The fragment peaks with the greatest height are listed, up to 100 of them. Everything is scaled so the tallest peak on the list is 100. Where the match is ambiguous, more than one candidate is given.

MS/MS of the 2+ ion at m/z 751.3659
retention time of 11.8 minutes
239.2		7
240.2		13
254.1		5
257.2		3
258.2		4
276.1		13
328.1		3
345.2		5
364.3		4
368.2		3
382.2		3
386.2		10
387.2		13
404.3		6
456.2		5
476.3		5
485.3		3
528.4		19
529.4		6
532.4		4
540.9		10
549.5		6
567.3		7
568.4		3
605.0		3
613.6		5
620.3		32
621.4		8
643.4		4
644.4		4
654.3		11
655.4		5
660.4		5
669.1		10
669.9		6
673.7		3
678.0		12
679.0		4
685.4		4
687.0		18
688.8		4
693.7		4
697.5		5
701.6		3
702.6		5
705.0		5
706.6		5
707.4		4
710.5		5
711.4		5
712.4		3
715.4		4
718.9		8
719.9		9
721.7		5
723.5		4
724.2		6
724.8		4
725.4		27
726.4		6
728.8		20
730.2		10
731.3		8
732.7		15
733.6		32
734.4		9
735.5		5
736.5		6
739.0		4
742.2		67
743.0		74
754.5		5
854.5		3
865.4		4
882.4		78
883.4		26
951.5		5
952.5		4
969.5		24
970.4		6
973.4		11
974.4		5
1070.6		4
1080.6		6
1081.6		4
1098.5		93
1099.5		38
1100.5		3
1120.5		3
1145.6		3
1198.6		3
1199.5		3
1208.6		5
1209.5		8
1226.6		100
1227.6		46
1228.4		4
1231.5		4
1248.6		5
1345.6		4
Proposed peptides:
- RPQANSVESEQKE (confidence 99%)
PTMs: none
Molecular formula: C60H100N20O25
Cleavages seen: 10 of 12
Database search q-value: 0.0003
Cleavage: one end was not made by the enzyme
Order taken from the database: A4-N5, V7-E8
Peak annotations: y2+ at 276.1; y3+ at 404.3; y5+ at 620.3; y10+ at 1120.5; y11+ at 1248.6; y12+ at 1345.6; b2+ at 254.1; b3+ at 382.2; b5+ at 567.3; b6+ at 654.3; b8+ at 882.4; b9+ at 969.5; b10+ at 1098.5; b11+ at 1226.6; b12++ at 678.0; y2-H2O+ at 258.2; y3-H2O+ at 386.2; y3-NH3+ at 387.2; y11-NH3+ at 1231.5; b3-H2O+ at 364.3; b8-NH3+ at 865.4; b9-H2O+ at 951.5; b10-H2O+ at 1080.6; b10-H2O++ at 540.9; b11-H2O+ at 1208.6; b11-NH3+ at 1209.5; a7+ at 725.4; a8+ at 854.5; a11+ at 1198.6; p-H2O++ at 742.2; b5+ isotope at 568.4; y5+ isotope at 621.4; b6+ isotope at 655.4; b8+ isotope at 883.4; b9+ isotope at 970.4; b10+ isotope at 1099.5; b11+ isotope at 1227.6

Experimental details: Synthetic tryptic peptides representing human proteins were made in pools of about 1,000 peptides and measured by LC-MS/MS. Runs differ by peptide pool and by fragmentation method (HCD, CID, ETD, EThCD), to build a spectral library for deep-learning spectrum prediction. Sample conditions: run type: standard; material: synthetic tryptic peptide pool. Instrument: Orbitrap Fusion ETD (fragmentation by CID). MS2 resolution: low (0.5 m/z tolerance). Material: synthetic peptides.